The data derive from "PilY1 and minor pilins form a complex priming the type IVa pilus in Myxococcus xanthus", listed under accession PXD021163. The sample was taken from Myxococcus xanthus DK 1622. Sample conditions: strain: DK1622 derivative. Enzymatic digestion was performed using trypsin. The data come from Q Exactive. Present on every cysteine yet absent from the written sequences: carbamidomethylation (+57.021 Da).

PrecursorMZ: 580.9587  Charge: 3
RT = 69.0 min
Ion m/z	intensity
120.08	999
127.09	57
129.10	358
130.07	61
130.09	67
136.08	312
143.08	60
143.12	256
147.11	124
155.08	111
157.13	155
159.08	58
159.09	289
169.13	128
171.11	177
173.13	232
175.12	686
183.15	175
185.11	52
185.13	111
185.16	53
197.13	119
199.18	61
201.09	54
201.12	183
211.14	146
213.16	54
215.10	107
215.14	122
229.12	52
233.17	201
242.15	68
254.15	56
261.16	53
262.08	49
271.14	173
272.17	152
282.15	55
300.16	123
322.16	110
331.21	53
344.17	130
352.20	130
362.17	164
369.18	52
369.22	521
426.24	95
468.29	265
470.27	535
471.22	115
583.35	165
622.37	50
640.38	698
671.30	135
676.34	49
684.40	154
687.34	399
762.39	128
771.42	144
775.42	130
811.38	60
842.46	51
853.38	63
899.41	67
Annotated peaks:
mz,ion
175.12,y1
272.17,y2
369.22,y3
185.11,y3++
470.27,y4
583.35,y5
640.38,y6
771.42,y7
842.46,y8
143.08,b2
271.14,b3
471.22,b5
671.30,b7
899.41,b9
352.20,y3-NH3
622.37,y6-H2O
300.16,internal-ALD
Proposed peptide: AAQAEEALDAMGLTPPR
Probability: 99%
Molecular formula: C73H121N21O26S; Error: +1.7 ppm; Bond coverage: 12 of 16; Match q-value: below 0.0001; Source protein: non-specific serine/threonine protein kinase (MXAN_4841, Q1D2X1); Protein positions: 375-391; Measured neutral mass: 1739.854 Da; Order taken from the database: A4-E5, E6-A7, L8-D9